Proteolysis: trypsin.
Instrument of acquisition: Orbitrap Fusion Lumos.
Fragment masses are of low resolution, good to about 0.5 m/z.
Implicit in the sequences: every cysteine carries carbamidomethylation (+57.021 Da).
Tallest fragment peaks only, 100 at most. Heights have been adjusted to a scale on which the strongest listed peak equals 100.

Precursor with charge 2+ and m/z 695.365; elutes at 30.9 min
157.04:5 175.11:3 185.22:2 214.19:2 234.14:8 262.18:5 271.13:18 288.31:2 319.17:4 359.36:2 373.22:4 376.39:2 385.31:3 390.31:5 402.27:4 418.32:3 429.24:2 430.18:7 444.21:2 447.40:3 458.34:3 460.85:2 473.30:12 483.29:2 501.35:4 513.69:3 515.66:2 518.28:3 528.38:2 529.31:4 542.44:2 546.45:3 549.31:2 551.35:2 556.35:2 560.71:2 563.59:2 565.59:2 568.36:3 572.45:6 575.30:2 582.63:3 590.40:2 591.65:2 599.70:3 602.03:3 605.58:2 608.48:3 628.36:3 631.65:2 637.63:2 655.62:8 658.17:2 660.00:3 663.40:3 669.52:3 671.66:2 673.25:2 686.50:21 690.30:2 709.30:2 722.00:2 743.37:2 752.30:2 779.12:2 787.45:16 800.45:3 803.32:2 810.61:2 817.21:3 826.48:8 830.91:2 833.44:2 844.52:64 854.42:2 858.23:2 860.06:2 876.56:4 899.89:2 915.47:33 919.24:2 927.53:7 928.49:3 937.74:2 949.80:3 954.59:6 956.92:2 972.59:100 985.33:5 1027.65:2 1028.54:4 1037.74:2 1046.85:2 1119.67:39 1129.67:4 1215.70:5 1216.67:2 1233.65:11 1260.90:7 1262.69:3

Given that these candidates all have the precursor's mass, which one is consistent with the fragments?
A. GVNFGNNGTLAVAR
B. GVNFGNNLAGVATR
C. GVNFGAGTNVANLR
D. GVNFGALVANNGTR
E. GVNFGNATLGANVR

Choose C, GVNFGAGTNVANLR. The b and y ions that match come to 12 for A, 11 for B, 19 for C, 14 for D and 12 for E.

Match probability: 99%
Annotation: {"y10": 972.59, "y8": 844.52, "y11": 1119.67, "y9": 915.47, "b3": 271.13, "y7": 787.45, "y4": 473.30, "y12": 1233.65, "y8-H2O": 826.48, "y10-H2O": 954.59, "y5": 572.45, "a4": 390.31, "y3": 402.27, "b6-NH3": 529.31, "a6": 518.28, "b4": 418.32, "b9-H2O": 800.45, "y1": 175.11, "y2": 288.31, "a7": 575.30}